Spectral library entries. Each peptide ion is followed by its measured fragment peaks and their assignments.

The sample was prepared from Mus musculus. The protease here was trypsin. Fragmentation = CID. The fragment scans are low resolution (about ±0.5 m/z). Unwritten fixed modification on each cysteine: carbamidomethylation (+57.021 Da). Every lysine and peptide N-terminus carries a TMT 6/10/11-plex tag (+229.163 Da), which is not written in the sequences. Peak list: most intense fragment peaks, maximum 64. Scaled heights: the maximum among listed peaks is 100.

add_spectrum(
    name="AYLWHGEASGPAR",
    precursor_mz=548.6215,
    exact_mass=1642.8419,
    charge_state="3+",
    x=[175.28, 195.23, 222.24, 234.27, 324.30, 343.31, 376.53, 382.44, 386.45, 392.49, 400.40, 414.53, 428.55, 432.49, 436.26, 436.95, 441.39, 447.62, 450.96, 464.39, 470.35, 479.46, 487.41, 495.86, 496.55, 499.71, 513.73, 516.88, 521.98, 527.32, 528.18, 530.13, 534.45, 536.54, 538.69, 539.76, 542.79, 543.87, 558.29, 559.35, 577.36, 578.34, 579.41, 594.37, 614.02, 623.00, 634.50, 642.40, 646.34, 651.51, 669.60, 687.35, 688.41, 699.87, 719.40, 721.50, 726.32, 735.55, 744.31, 745.31, 762.30, 763.55, 881.34, 938.51],
    I=[2, 2, 6, 2, 3, 2, 3, 2, 3, 2, 10, 9, 16, 4, 2, 54, 46, 3, 54, 5, 3, 30, 30, 12, 9, 5, 12, 5, 5, 3, 2, 17, 10, 3, 4, 8, 26, 13, 26, 3, 26, 3, 26, 3, 10, 10, 5, 5, 2, 11, 2, 19, 2, 2, 2, 3, 3, 17, 100, 19, 2, 62, 8, 2],
    ann=["", "", "", "", "", "y3", "", "", "", "", "y4", "", "", "", "a2", "", "y9²⁺", "", "b5²⁺", "b2", "", "b6²⁺", "y5", "", "", "", "", "", "", "", "", "", "y10²⁺", "", "", "", "p-H2O³⁺", "", "y6", "", "b3", "b3 13C", "b8²⁺", "", "b9-H2O²⁺", "b9²⁺", "", "", "", "b10²⁺", "", "y7", "y7 13C", "b11²⁺", "", "", "", "b12²⁺", "y8", "y8 13C", "", "b4", "y9", ""]
)
Est. probability: 0.99

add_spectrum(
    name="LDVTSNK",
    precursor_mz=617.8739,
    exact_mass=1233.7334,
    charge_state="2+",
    x=[230.21, 276.27, 315.39, 343.28, 376.26, 458.24, 459.29, 467.38, 473.18, 490.31, 495.58, 516.10, 517.74, 529.11, 530.18, 531.63, 538.91, 540.22, 544.31, 552.12, 557.27, 558.45, 564.52, 566.40, 571.85, 573.81, 577.37, 580.81, 582.37, 585.26, 586.75, 589.09, 591.53, 593.68, 594.74, 595.85, 599.82, 602.82, 608.86, 610.46, 611.55, 644.17, 645.11, 658.29, 671.11, 678.30, 679.29, 701.09, 745.24, 777.35, 778.37, 830.20, 848.42, 859.34, 877.54, 892.37, 893.40, 959.25, 1005.49, 1076.50, 1077.83, 1079.42, 1080.49, 1081.37],
    I=[12, 3, 5, 9, 7, 43, 3, 2, 3, 5, 2, 4, 5, 2, 3, 3, 4, 3, 2, 7, 15, 3, 3, 2, 3, 2, 14, 5, 25, 8, 17, 3, 5, 3, 2, 52, 9, 22, 100, 3, 4, 3, 2, 5, 2, 18, 2, 2, 4, 39, 3, 3, 2, 4, 4, 19, 3, 2, 8, 8, 21, 9, 15, 2],
    ann=["", "", "", "b1", "y1", "b2", "b2 13C", "", "y2-NH3", "y2", "", "", "", "", "", "", "", "", "", "", "b3", "b3 13C", "", "", "", "", "y3", "", "", "", "", "", "", "", "", "", "", "", "p-H2O²⁺", "", "", "", "", "b4", "", "y4", "y4 13C", "", "", "y5", "y5 13C", "", "", "b6", "", "y6", "y6 13C", "", "", "", "", "", "", ""]
)
Est. probability: 0.99